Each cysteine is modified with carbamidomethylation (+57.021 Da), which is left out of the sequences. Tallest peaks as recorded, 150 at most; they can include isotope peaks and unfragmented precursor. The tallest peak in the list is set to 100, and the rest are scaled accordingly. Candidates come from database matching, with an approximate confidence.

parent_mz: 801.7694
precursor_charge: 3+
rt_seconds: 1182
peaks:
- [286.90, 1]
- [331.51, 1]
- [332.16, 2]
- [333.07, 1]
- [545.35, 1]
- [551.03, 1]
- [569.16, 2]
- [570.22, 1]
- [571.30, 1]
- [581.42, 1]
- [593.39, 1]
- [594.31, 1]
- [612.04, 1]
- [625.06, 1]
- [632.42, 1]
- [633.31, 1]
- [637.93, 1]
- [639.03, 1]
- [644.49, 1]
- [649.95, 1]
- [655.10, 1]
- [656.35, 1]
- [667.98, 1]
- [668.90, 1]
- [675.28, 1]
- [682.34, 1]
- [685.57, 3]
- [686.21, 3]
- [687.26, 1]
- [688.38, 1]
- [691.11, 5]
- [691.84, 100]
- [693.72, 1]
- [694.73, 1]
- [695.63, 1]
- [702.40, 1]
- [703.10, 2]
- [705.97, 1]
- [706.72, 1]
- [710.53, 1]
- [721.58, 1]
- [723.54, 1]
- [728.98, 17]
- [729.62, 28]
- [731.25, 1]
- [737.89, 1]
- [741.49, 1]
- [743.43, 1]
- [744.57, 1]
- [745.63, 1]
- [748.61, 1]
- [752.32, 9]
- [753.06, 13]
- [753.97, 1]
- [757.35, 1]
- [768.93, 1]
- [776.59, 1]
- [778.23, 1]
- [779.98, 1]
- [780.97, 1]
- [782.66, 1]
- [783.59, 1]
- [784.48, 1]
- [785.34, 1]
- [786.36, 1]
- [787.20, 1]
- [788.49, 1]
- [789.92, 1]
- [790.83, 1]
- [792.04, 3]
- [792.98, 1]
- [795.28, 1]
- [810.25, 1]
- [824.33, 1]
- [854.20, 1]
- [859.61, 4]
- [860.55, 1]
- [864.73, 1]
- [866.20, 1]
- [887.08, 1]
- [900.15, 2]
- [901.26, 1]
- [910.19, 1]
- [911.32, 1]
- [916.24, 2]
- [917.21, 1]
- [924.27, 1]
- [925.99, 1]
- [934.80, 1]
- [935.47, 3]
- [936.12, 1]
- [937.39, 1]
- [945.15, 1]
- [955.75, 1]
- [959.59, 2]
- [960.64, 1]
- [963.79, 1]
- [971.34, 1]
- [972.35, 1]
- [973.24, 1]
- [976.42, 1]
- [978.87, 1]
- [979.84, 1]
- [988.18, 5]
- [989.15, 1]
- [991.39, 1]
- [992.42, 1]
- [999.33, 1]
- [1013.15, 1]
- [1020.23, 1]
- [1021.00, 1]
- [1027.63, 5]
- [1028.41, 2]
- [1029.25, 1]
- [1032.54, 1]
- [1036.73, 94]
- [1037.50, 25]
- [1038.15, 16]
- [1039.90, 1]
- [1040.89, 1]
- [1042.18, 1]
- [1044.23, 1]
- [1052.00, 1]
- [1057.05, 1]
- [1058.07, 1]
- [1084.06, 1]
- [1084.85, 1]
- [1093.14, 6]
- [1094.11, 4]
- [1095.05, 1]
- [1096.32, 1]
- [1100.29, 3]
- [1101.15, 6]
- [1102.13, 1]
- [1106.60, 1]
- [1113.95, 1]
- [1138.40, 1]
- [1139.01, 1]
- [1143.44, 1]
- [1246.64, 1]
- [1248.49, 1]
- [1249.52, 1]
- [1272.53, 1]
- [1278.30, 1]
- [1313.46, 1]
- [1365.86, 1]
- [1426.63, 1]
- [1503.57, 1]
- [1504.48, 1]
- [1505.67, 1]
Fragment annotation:
  1038.15 y9
  752.32 y13++
  859.61 y15++
  916.24 y16++
  988.18 y18++
  1036.73 y19++
  691.84 y19+++
  1093.14 y20++
  728.98 y20+++
  332.16 b3
  686.21 b7
  900.15 b9
  1100.29 b20++
  753.06 b21+++
  569.16 b11-H2O++
  687.26 b7 M+1
  901.26 b9 M+1
Top hit: AFLPGSLVDVRPIKDTTPYEGK (0.99)
PTMs: none | Precursor error: +0.8 ppm | Explained intensity: 64% | Backbone bonds with an ion: 9 of 21 | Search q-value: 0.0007 | Order not shown by the fragments: A1-F2, G5-S6, V8-D9, V10-I13, K14-E20

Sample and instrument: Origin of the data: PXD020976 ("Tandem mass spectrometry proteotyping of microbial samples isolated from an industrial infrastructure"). Digestion was done with trypsin. The instrument was LTQ Orbitrap. Low-resolution MS/MS; allow 0.5 m/z on fragment masses.